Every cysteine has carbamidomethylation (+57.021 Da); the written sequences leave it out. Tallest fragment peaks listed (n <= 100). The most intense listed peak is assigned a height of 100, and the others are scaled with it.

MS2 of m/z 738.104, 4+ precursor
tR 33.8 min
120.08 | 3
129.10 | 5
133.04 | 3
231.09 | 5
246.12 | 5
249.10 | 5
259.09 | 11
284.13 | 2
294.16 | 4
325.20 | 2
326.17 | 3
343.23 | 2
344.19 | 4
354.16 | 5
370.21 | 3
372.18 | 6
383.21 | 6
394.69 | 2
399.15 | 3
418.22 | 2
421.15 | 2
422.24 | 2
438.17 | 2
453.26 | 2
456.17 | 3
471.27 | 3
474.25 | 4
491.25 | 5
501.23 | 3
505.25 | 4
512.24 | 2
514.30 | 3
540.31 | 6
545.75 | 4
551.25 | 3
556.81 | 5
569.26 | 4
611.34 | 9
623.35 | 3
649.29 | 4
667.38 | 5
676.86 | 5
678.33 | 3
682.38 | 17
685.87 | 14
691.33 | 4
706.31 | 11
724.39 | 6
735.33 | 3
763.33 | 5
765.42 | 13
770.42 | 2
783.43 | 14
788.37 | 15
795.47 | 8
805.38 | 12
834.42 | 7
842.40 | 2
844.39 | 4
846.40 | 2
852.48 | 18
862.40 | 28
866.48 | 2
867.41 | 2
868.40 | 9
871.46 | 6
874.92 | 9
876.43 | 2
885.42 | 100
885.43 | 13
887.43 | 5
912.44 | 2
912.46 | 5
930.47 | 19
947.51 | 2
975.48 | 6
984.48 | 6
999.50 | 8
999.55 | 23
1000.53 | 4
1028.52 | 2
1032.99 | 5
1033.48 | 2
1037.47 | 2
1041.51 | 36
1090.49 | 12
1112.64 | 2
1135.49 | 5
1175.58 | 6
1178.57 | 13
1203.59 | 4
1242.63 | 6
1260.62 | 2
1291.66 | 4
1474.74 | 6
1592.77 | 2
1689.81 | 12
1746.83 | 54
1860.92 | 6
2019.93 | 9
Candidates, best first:
1) ASGKPVAATM(+15.99)CIGPEGDLHGVPPGECAVR: almost certain
Formula: C123H201N37O41S3; Cleavages seen: 18 of 28; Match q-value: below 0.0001; Neutral mass: 2948.387 Da
Interpreted peaks:
344.19,b4
383.21,b9-H2O++
394.69,y7++
399.15,internal PEGD
505.25,y4
540.31,b6
545.75,b11++
611.34,b7
649.29,internal PEGDLH
682.38,b8
691.33,y6
735.33,b15-NH3++
765.42,b9-H2O
783.43,b9
788.37,y7
867.41,y8-H2O
868.40,y8-NH3
885.42,y8
912.46,b10-H2O
930.47,b10
984.48,y9
1032.99,b21++
1041.51,y10
1090.49,b11
1175.58,a12
1178.57,y11
1203.59,b12
1260.62,b13
1291.66,y12
1592.77,y15
1689.81,y16
1746.83,y17
2019.93,y19

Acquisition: Peptides were generated by digestion with trypsin.